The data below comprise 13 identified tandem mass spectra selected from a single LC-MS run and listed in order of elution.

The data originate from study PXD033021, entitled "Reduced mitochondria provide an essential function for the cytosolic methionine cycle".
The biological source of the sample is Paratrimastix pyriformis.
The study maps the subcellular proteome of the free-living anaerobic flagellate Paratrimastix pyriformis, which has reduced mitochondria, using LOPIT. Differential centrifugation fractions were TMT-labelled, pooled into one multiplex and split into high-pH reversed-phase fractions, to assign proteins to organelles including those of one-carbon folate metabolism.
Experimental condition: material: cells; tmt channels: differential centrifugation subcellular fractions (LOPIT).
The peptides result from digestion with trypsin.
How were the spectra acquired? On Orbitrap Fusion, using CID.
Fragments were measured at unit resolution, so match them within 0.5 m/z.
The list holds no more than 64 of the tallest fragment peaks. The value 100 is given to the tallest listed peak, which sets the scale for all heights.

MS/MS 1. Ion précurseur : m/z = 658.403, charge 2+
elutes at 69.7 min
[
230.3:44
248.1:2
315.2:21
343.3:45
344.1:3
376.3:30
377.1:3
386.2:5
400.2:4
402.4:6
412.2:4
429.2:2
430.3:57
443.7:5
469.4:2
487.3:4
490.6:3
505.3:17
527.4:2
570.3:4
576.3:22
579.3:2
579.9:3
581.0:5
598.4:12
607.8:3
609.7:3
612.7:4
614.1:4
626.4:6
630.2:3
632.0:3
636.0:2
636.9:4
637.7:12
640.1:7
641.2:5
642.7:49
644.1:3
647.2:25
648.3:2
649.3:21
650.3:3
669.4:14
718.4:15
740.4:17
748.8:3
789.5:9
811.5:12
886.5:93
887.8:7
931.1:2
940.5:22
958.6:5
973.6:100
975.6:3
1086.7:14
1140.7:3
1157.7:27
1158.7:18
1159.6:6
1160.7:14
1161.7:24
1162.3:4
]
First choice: (+229.16)-ISPAAAAEK(+229.16)
Probability correct: 0.99
Theoretical neutral mass: 1314.7913 Da
Cleavages seen: 8 of 8
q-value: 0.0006
What each peak is: a1 = 315.2, b1 = 343.3, y1 = 376.3, a2 = 402.4, b2-H2O = 412.2, b2 = 430.3, y7^2+ = 443.7, y2 = 505.3, b3 = 527.4, y3 = 576.3, b4 = 598.4, y4 = 647.2, y4 iso1 = 648.3, precursor-H2O^2+ = 649.3, b5 = 669.4, y5 = 718.4, b6 = 740.4, y6 = 789.5, b7 = 811.5, y7 = 886.5, b8 = 940.5, y8 = 973.6

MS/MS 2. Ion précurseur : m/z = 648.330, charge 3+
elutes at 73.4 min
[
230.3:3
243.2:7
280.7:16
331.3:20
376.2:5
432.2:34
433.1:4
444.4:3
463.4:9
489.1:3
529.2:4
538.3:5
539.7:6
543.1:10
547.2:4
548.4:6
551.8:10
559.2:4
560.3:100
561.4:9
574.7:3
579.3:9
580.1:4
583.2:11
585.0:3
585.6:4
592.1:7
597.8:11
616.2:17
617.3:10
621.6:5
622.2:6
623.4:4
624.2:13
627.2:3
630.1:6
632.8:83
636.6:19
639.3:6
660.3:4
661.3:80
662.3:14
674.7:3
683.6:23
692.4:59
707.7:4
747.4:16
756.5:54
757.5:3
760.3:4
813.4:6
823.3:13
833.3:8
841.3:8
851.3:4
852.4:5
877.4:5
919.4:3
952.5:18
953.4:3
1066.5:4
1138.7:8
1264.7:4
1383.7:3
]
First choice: (+42.01)-M(+15.99)QNPPSQPTGSVTPSK(+229.16)
Probability correct: 0.99
Theoretical neutral mass: 1941.9669 Da
Cleavages seen: 10 of 15
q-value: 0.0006
What each peak is: y3^2+ = 280.7, y4^2+ = 331.3, y1 = 376.2, b3 = 432.2, b3 iso1 = 433.1, y2 = 463.4, b4 = 529.2, b10-H2O^2+ = 539.7, y9-H2O^2+ = 543.1, y9^2+ = 551.8, y3 = 560.3, y3 iso1 = 561.4, b11-H2O^2+ = 583.2, y10^2+ = 616.2, b12-H2O^2+ = 632.8, y4 = 661.3, y4 iso1 = 662.3, b13-H2O^2+ = 683.6, b13^2+ = 692.4, y13-H2O^2+ = 747.4, y13^2+ = 756.5, y5 = 760.3, b7-H2O = 823.3, b7 = 841.3, y15^2+ = 877.4, b13 = 1383.7

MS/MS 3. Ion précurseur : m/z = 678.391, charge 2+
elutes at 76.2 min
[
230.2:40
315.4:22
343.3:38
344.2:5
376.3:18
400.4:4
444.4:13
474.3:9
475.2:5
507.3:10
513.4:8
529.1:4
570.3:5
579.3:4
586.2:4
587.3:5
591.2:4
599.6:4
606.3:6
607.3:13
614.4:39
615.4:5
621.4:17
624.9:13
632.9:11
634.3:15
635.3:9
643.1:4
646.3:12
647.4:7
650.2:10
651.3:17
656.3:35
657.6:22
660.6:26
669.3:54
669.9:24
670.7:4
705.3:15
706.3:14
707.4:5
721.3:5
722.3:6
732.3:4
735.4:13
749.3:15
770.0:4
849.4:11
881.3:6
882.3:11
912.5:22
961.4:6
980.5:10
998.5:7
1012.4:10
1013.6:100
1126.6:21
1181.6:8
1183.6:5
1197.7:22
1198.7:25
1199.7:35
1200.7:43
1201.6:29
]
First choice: (+229.16)-ITYQNMK(+229.16)
Probability correct: 0.99
Theoretical neutral mass: 1354.7685 Da
Cleavages seen: 6 of 6
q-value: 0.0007
What each peak is: a1 = 315.4, b1 = 343.3, y1 = 376.3, b2 = 444.4, y2 = 507.3, a3 = 579.3, b3 = 607.3, y3 = 621.4, precursor-H2O^2+ = 669.3, y4-NH3 = 732.3, b4 = 735.4, y4 = 749.3, b5 = 849.4, y5 = 912.5, b6 = 980.5, y6 = 1013.6

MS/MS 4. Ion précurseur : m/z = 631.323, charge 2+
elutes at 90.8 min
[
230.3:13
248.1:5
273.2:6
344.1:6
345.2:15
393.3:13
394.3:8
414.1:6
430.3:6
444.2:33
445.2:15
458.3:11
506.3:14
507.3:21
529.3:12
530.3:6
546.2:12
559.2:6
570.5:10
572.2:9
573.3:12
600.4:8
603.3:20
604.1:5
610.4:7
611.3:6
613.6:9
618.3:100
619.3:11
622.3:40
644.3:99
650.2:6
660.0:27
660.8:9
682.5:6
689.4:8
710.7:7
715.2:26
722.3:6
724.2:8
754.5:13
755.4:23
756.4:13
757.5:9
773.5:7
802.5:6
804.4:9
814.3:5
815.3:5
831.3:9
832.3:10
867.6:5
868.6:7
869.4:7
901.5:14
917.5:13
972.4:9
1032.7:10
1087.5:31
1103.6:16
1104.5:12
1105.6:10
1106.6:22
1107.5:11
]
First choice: (+229.16)-DIADAWADR
Probability correct: 0.99
Theoretical neutral mass: 1260.6302 Da
Cleavages seen: 7 of 8
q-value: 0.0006
What each peak is: y2-NH3 = 273.2, y3-NH3 = 344.1, b1 = 345.2, a2 = 430.3, b2 = 458.3, b3 = 529.3, y5 = 618.3, y5 iso1 = 619.3, precursor-H2O^2+ = 622.3, b4 = 644.3, y7 = 804.4, b6 = 901.5, y8 = 917.5, b7 = 972.4, b8 = 1087.5

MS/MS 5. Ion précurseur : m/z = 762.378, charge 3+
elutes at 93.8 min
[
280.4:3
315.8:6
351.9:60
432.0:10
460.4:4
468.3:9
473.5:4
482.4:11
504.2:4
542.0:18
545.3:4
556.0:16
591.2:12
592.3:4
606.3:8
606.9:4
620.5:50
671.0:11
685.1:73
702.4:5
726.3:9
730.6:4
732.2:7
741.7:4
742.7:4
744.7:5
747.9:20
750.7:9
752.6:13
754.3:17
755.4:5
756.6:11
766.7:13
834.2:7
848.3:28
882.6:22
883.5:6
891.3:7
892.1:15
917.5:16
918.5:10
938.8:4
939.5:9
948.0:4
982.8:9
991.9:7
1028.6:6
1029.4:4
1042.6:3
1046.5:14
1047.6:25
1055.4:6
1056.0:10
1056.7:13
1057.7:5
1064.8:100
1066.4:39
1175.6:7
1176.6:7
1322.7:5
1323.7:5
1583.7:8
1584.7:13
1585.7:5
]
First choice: (+229.16)-K(+229.16)DC(+57.02)TFEEYYSLSER
Probability correct: 0.99
Theoretical neutral mass: 2284.1087 Da
Cleavages seen: 11 of 13
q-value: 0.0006
What each peak is: b2^2+ = 351.9, b3^2+ = 432.0, b4^2+ = 482.4, y4 = 504.2, b5^2+ = 556.0, y5 = 591.2, y5 iso1 = 592.3, b6^2+ = 620.5, b7^2+ = 685.1, b2 = 702.4, y6 = 754.3, y6 iso1 = 755.4, precursor-H2O^3+ = 756.6, b8^2+ = 766.7, b9^2+ = 848.3, b10-H2O^2+ = 882.6, b10^2+ = 891.3, y7 = 917.5, y7 iso1 = 918.5, b11^2+ = 948.0, b12-H2O^2+ or b12-NH3^2+ = 982.8, y8 = 1046.5, b13^2+ = 1056.0, y9 = 1175.6, y10 = 1322.7, y10 iso1 = 1323.7, y12 = 1583.7

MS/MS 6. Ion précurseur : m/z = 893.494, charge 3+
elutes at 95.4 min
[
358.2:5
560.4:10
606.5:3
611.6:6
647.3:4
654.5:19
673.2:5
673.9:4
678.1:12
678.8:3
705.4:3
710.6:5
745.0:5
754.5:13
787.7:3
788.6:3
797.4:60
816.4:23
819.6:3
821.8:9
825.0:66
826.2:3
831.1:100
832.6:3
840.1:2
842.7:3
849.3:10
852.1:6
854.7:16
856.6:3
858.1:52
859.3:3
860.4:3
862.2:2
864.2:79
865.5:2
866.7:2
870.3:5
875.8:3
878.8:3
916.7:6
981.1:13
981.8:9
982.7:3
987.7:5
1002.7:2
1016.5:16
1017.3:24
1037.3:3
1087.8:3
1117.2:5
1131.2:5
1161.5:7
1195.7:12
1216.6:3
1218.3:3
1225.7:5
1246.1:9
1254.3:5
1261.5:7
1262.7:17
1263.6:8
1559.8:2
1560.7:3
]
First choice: (+229.16)-QFTVGK(+229.16)PEK(+229.16)EEAPMETVA
Probability correct: 0.90
Theoretical neutral mass: 2677.4605 Da
Cleavages seen: 14 of 17
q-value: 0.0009
What each peak is: b1 = 358.2, b6^2+ = 560.4, b3 = 606.5, y6 = 647.3, b11^3+ = 654.5, b12^3+ = 678.1, b4 = 705.4, b14^3+ = 754.5, b15^3+ = 797.4, b16-H2O^3+ = 825.0, b16^3+ = 831.1, b9^2+ = 852.1, b17^3+ = 864.2, b10^2+ = 916.7, b11^2+ = 981.1, y14^2+ = 987.7, b12^2+ = 1016.5, y15^2+ = 1037.3, y16^2+ = 1087.8, y17^2+ = 1161.5, b7 = 1216.6, b16^2+ = 1246.1, y12 = 1559.8, y12 iso1 = 1560.7

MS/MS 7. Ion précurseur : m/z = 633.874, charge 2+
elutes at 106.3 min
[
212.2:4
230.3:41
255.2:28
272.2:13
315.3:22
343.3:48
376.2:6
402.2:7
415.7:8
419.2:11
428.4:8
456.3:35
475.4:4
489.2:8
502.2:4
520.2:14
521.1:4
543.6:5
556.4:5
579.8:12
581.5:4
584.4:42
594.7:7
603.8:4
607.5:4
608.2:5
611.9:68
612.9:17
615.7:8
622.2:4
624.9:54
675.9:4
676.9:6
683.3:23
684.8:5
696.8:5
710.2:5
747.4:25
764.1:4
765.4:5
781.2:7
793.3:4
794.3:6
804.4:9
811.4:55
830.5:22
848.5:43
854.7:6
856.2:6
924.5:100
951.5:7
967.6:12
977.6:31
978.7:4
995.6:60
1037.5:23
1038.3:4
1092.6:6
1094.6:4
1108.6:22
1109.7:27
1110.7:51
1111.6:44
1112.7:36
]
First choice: (+229.16)-LIQYTFPR
Probability correct: 0.99
Theoretical neutral mass: 1265.7335 Da
Cleavages seen: 7 of 7
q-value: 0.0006
What each peak is: y2-NH3 = 255.2, y2 = 272.2, a1 = 315.3, b1 = 343.3, y3-NH3 = 402.2, y3 = 419.2, a2 = 428.4, b2 = 456.3, y4-H2O = 502.2, y4 = 520.2, y4 iso1 = 521.1, a3 = 556.4, b3 = 584.4, precursor-H2O^2+ = 624.9, y5 = 683.3, b4 = 747.4, y6 = 811.4, b5-H2O = 830.5, b5 = 848.5, y7 = 924.5, a6 = 967.6, b6-H2O = 977.6, b6 = 995.6, b7 = 1092.6

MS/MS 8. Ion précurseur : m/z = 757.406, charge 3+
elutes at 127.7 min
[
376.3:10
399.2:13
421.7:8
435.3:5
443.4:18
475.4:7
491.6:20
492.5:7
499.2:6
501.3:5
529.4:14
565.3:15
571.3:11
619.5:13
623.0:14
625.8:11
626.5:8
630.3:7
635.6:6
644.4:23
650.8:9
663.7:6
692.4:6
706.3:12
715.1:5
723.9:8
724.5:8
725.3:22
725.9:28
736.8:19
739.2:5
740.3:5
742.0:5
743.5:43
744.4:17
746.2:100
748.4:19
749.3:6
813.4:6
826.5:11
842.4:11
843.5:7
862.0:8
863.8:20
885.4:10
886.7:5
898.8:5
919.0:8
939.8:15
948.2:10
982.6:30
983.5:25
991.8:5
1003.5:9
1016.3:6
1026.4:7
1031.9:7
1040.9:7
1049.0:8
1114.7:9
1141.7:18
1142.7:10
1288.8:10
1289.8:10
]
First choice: (+229.16)-TAIEVPADDFPHEALFLR
Probability correct: 0.99
Theoretical neutral mass: 2269.1946 Da
Cleavages seen: 10 of 17
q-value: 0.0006
What each peak is: y3 = 435.3, y7^2+ = 443.4, y9^2+ = 565.3, b9^2+ = 571.3, y5 = 619.5, y10^2+ = 623.0, b4-H2O = 626.5, b4 = 644.4, b5 = 743.5, b5 iso1 = 744.4, y6 = 748.4, y6 iso1 = 749.3, b13^2+ = 826.5, b14^2+ = 862.0, y7 = 885.4, b15^2+ = 919.0, y8 = 982.6, b9 = 1141.7, b9 iso1 = 1142.7, b10 = 1288.8, b10 iso1 = 1289.8

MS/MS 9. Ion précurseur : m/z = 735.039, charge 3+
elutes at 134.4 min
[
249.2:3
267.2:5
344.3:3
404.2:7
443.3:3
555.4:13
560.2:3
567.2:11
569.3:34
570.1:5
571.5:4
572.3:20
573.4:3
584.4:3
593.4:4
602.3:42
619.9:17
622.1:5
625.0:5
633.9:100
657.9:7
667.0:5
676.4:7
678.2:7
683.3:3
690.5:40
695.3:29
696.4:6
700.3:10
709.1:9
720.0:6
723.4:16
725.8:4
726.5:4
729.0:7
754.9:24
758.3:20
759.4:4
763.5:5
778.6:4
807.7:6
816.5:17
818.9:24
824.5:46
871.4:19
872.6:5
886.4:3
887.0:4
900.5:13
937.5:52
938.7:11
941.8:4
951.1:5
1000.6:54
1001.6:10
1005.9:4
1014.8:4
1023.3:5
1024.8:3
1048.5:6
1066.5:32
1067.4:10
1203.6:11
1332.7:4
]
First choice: (+229.16)-NVEWLEHELEQYTQR
Probability correct: 0.99
Theoretical neutral mass: 2202.0908 Da
Cleavages seen: 13 of 14
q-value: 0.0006
What each peak is: b1 = 344.3, y3 = 404.2, b2 = 443.3, b3-NH3 = 555.4, y4 = 567.2, b7^2+ = 569.3, b3 = 572.3, b3 iso1 = 573.4, y9^2+ = 602.3, b8^2+ = 633.9, y10^2+ = 667.0, b9^2+ = 690.5, y5 = 695.3, y5 iso1 = 696.4, y11^2+ = 723.4, b10^2+ = 754.9, b4 = 758.3, b4 iso1 = 759.4, y12^2+ = 816.5, b11^2+ = 818.9, y6 = 824.5, b5 = 871.4, b5 iso1 = 872.6, b12^2+ = 900.5, y7 = 937.5, b13^2+ = 951.1, b6 = 1000.6, b6 iso1 = 1001.6, y8-H2O = 1048.5, y8 = 1066.5, y8 iso1 = 1067.4, y9 = 1203.6, y10 = 1332.7

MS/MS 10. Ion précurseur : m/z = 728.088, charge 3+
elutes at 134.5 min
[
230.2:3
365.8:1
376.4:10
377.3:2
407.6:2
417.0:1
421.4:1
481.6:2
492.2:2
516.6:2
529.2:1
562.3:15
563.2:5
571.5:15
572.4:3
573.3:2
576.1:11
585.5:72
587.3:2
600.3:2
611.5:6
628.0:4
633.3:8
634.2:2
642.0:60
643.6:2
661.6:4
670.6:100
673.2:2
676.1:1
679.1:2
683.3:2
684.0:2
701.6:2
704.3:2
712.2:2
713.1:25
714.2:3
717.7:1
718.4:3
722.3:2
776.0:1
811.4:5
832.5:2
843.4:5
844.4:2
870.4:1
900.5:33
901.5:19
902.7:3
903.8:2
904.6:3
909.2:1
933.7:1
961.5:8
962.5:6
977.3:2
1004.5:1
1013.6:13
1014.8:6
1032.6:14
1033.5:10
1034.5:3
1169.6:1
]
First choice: (+229.16)-SVLATMEAHIGLPAWK(+229.16)
Probability correct: 0.99
Theoretical neutral mass: 2181.2386 Da
Cleavages seen: 9 of 15
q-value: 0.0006
What each peak is: y1 = 376.4, y1 iso1 = 377.3, y2 = 562.3, y2 iso1 = 563.2, y8^2+ = 576.1, b9^2+ = 585.5, b4 = 600.3, y9^2+ = 611.5, y3 = 633.3, y3 iso1 = 634.2, b10^2+ = 642.0, b11^2+ = 670.6, b14^2+ = 811.4, y5 = 843.4, y5 iso1 = 844.4, y6 = 900.5, y6 iso1 = 901.5, b7 = 961.5, b7 iso1 = 962.5, y7 = 1013.6, b8 = 1032.6, b8 iso1 = 1033.5

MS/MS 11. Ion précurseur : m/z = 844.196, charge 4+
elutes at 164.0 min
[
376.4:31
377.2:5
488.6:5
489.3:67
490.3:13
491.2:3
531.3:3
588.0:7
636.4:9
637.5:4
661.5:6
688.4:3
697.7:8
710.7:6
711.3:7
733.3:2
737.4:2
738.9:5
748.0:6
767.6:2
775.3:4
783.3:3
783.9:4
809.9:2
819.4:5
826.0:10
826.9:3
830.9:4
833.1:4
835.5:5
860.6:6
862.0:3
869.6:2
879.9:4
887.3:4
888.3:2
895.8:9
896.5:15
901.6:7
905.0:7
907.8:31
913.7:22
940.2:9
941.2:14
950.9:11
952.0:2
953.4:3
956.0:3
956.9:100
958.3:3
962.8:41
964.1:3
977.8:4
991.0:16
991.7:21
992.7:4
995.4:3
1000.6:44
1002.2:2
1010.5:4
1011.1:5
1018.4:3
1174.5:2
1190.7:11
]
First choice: (+229.16)-FAQENELLFVETSAATGQNVEETFLK(+229.16)
Probability correct: 0.99
Theoretical neutral mass: 3372.7495 Da
Cleavages seen: 9 of 25
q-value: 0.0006
What each peak is: y1 = 376.4, y2 = 489.3, y2 iso1 = 490.3, y3 = 636.4, y3 iso1 = 637.5, y10^2+ = 697.7, y4 = 737.4, b5 = 819.4, b12^2+ = 826.0, b15^2+ = 940.2, b16^2+ = 991.0, b8 = 1174.5

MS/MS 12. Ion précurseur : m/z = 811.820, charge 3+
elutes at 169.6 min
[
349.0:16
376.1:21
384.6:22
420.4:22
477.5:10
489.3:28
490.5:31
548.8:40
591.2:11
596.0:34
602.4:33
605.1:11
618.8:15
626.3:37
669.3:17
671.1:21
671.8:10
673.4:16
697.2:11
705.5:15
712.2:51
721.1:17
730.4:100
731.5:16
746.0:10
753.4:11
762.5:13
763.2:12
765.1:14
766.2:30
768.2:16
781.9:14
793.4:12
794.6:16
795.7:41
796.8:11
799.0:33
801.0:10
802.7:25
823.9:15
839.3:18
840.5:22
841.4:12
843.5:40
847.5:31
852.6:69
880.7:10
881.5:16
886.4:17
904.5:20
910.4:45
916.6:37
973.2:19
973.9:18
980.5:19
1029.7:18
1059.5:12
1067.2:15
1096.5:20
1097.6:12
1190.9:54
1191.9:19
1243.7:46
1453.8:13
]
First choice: (+229.16)-APLDAAAAWFPLHLGALLK(+229.16)
Probability correct: 0.99
Theoretical neutral mass: 2432.4350 Da
Cleavages seen: 14 of 18
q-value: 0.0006
What each peak is: y1 = 376.1, y2 = 489.3, b9^2+ = 548.8, y9^2+ = 596.0, y3 = 602.4, b4 = 626.3, y10^2+ or a5 = 669.3, b11^2+ = 671.1, y4 = 673.4, y5 = 730.4, y5 iso1 = 731.5, y11^2+ = 762.5, b13^2+ = 795.7, b7 = 839.3, y6 = 843.5, b14^2+ = 852.6, y15^2+ = 904.5, b8 = 910.4, b16^2+ = 916.6, b17^2+ = 973.2, y7 = 980.5, b18^2+ = 1029.7, y18^2+ = 1067.2, b9 = 1096.5, b9 iso1 = 1097.6, y9 = 1190.9, y9 iso1 = 1191.9, b10 = 1243.7, b12 = 1453.8

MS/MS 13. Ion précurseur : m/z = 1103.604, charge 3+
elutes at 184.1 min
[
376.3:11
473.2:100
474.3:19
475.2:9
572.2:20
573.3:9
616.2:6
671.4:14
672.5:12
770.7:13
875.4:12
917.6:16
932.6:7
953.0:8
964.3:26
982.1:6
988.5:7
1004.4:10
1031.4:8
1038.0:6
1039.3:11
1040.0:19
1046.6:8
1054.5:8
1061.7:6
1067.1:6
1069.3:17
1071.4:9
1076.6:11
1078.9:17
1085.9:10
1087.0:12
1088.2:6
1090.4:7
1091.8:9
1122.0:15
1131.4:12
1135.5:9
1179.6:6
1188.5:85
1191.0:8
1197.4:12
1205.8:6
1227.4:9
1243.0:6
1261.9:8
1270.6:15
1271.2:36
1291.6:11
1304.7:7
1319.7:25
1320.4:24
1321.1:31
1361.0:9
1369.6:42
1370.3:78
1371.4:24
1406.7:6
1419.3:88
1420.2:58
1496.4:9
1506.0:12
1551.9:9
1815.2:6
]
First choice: (+229.16)-SLADM(+15.99)VTLDDVVESENLTTLFVVVPK(+229.16)
Probability correct: 0.90
Theoretical neutral mass: 3307.7879 Da
Cleavages seen: 10 of 25
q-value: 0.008
What each peak is: y1 = 376.3, y2 = 473.2, y2 iso1 = 474.3, y3 = 572.2, y3 iso1 = 573.3, b4 = 616.2, y4 = 671.4, y5 = 770.7, y6 = 917.6, y15^2+ = 953.0, b17^2+ = 1039.3, b8 = 1076.6, b21^2+ = 1270.6, b22^2+ = 1319.7, b23^2+ = 1369.6